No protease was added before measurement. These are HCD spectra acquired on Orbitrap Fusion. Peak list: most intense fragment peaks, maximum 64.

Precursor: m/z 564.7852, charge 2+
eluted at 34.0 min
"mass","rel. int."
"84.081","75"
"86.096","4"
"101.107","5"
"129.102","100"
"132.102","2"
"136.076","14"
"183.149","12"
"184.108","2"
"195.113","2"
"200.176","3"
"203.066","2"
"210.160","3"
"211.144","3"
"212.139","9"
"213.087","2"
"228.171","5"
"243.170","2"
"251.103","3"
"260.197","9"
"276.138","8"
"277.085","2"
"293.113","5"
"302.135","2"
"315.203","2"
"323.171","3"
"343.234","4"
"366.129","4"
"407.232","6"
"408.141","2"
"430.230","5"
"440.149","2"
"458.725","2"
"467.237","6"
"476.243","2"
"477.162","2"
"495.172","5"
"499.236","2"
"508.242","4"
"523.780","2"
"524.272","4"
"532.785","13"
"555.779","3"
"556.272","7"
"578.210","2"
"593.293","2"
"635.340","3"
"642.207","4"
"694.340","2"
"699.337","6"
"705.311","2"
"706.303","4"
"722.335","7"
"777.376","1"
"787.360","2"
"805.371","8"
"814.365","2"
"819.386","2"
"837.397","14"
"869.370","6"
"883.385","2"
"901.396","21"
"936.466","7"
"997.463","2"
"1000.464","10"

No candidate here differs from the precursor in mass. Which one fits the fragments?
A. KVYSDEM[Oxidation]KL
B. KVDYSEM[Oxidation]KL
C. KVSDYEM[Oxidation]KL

C (KVSDYEM[Oxidation]KL). Matches (b and y ions) = 11 for A, 11 for B and 15 for C.

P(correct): 99%
Annotation:
132.102 → y1+
260.197 → y2+
407.232 → y3+
699.337 → y5+
814.365 → y6+
901.396 → y7+
1000.464 → y8+
228.171 → b2+
315.203 → b3+
430.230 → b4+
593.293 → b5+
722.335 → b6+
869.370 → b7+
997.463 → b8+
499.236 → b8++
243.170 → y2-NH3+
343.234 → y3-CH4SO+
635.340 → y5-CH4SO+
837.397 → y7-CH4SO+
883.385 → y7-H2O+
936.466 → y8-CH4SO+
210.160 → b2-H2O+
211.144 → b2-NH3+
705.311 → b6-NH3+
805.371 → b7-CH4SO+
101.107 → a1+
200.176 → a2+
694.340 → a6+
532.785 → parent-CH4SO++
555.779 → parent-H2O++
556.272 → parent-NH3++
302.135 → internal-VSD
366.129 → internal-SDY
408.141 → internal-DYE
440.149 → internal-YEM[Oxidation]
495.172 → internal-SDYE
84.081 → imm. K-NH3
86.096 → imm. L/I
136.076 → imm. Y